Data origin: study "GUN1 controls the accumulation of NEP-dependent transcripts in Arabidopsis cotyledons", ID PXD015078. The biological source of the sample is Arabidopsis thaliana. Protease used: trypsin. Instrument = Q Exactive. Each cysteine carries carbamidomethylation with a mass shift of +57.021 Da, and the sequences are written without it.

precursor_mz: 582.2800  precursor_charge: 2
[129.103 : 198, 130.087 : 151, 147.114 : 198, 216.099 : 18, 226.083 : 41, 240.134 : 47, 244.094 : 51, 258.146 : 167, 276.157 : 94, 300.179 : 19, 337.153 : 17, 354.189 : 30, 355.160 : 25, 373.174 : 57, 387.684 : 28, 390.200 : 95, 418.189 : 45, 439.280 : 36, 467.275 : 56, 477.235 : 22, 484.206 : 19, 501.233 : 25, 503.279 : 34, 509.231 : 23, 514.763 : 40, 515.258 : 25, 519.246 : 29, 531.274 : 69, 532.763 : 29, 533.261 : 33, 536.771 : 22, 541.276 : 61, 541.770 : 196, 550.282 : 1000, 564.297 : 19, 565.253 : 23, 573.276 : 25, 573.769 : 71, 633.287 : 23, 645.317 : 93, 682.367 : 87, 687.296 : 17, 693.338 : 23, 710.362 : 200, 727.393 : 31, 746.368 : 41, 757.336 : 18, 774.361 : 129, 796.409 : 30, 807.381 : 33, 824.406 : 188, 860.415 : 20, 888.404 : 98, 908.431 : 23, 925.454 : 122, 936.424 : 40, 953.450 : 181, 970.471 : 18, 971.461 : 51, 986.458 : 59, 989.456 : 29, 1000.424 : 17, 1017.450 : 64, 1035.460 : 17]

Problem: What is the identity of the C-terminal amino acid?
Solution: That is lysine (K).

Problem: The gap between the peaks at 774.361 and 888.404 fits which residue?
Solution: Here the gap is 114.043, a match for asparagine (N) with its residue mass of 114.043.

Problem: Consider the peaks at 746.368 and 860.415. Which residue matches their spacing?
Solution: The step is 114.047; asparagine (N) has residue mass 114.043 and matches it.

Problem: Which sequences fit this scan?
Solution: RM[Oxidation]NLNENEK
Posterior probability: 99%
Close rivals: none in contention

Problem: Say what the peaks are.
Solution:
129.103	y_1-H2O
130.087	y_1-NH3
147.114	y_1
258.146	y_2-H2O
276.157	y_2
354.189	b_3-CH4SO
373.174	y_3-NH3
387.684	b_6^2
390.200	y_3
418.189	b_3
467.275	b_4-CH4SO
501.233	y_4-H2O
503.279	a_4
509.231	b_8^2
519.246	y_4
531.274	b_4
550.282	prec-CH4SO^2
573.276	prec-H2O^2
573.769	prec-NH3^2
633.287	y_5
645.317	b_5
710.362	b_6-CH4SO
746.368	y_6
757.336	b_6-NH3
774.361	b_6
824.406	b_7-CH4SO
860.415	y_7
888.404	b_7
953.450	b_8-CH4SO
989.456	a_8
1000.424	b_8-NH3
1017.450	b_8

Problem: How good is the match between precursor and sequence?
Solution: The calculated m/z is 582.2773, so the error is +4.6 ppm.

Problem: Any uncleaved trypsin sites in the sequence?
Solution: 1 altogether: after R1.

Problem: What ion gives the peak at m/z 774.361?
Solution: Assignment for m/z 774.361: b_6, i.e. the first 6 residues (RMNLNE), charge 1+.